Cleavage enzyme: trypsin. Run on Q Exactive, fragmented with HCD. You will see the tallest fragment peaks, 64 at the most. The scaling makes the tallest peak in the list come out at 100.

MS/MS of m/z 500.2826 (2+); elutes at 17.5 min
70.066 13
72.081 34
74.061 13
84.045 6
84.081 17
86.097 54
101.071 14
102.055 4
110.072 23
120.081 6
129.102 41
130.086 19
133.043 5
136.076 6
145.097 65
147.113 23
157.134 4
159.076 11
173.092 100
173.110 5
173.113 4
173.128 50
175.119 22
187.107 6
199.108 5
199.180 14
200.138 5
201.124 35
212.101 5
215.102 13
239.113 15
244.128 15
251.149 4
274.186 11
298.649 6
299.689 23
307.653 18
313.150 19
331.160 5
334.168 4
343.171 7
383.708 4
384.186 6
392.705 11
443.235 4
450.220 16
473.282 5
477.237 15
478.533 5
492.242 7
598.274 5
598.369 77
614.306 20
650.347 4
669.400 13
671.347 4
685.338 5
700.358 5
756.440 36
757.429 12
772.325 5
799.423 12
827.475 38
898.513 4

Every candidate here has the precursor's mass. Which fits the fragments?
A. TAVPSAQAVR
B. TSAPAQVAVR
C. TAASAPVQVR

Choose C, TAASAPVQVR.

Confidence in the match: 0.99
What each peak is: 175.119 = y1, 274.186 = y2, 598.369 = y5, 299.689 = y5++, 669.400 = y6, 756.440 = y7, 827.475 = y8, 898.513 = y9, 173.092 = b2, 244.128 = b3, 331.160 = b4, 313.150 = b4-H2O, 384.186 = b5-H2O, 74.061 = a1, 145.097 = a2, 159.076 = int AS, 70.066 = imm. P, 72.081 = imm. V, 84.045 = imm. Q-NH3, 101.071 = imm. Q